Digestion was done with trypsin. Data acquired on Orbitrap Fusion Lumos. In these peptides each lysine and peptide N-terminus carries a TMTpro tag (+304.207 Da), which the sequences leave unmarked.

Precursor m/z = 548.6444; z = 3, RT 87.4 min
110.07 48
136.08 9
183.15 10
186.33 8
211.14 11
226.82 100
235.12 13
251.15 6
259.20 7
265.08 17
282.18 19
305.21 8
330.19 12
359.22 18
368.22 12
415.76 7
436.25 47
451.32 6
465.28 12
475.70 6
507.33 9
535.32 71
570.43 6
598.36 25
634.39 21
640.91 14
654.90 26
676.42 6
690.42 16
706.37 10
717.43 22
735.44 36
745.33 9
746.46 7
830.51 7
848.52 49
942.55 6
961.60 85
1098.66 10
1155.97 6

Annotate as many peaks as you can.
265.08: y2 +MD
436.25: b1 +M
535.32: b2 +V
634.39: b3 +V
735.44: b4 +T
848.52: b5 +L
961.60: b6 +I
1098.66: b7 +H
598.36: b8^2+ +P
654.90: b9^2+ +I
690.42: b10^2+ +A
717.43: b4-18
830.51: b5-18
507.33: a2
183.15: PI-28 internal
211.14: PI internal
235.12: HP internal
251.15: IH internal
282.18: PIA internal
465.28: TLIH internal
110.07: Imm-H
305.21: whole tag

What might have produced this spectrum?
MVVTLIHPIAMD
Confidence: 99%

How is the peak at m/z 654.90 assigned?
It is b9^2+ at m/z 654.90: the first 9 residues (MVVTLIHPI), charge 2+.

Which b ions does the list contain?
b1, b2, b3, b4, b5, b6, b7, b8, b9 and b10.

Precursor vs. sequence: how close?
m/z (calc) = 548.6443; error = +0.2 ppm.

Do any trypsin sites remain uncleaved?
None were missed.